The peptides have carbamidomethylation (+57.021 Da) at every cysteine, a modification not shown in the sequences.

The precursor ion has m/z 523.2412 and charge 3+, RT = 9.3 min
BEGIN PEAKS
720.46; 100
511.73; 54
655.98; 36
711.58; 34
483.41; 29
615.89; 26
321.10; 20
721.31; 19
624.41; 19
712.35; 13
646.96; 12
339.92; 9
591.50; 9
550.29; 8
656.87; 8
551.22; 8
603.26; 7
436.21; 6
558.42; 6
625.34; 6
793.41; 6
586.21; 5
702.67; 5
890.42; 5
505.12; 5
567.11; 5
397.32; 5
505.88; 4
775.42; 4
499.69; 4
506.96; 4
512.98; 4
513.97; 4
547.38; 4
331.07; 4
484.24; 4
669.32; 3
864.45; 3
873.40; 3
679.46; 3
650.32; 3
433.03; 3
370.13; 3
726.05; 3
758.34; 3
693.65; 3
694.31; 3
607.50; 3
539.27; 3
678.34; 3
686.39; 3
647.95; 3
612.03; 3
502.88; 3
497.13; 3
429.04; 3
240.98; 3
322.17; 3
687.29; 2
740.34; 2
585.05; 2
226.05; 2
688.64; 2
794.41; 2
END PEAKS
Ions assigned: 321.10 [y_3] | 436.21 [y_4] | 550.29 [y_5] | 678.34 [y_6] | 339.92 [y_6^2] | 793.41 [y_7] | 397.32 [y_7^2] | 864.45 [y_8] | 483.41 [y_9^2] | 591.50 [y_11^2] | 655.98 [y_12^2] | 720.46 [y_13^2] | 603.26 [b_5] | 775.42 [b_7] | 890.42 [b_8] | 624.41 [b_11^2] | 711.58 [b_13^2] | 646.96 [y_12-18^2] | 586.21 [b_5-17] | 794.41 [y_7 iso1]
Plausible peptides: {"KEESETAN(+0.98)KNDSSK": "95%", "KEESETANKN(+0.98)DSSK": "5%"}
Mods: deamidation on N8
Calculated mass: 1566.7009 Da
Precursor mass error: +0.5 ppm
Intensity explained: 56%
Order not fixed by the main ion series: S4-E5

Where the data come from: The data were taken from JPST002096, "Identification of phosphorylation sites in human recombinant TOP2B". The sample was prepared from Homo sapiens. Experimental condition: strain: HEK293 (protein source); material: recombinant deubiquitinated TOP2B protein, gel band; treatment: ERK2 kinase; method: nano C18 LC-MS/MS, LTQ-Orbitrap Velos Pro, CID top-10. Digestion protease: trypsin. Fragmentation used: CID. Low-resolution MS/MS; allow 0.5 m/z on fragment masses.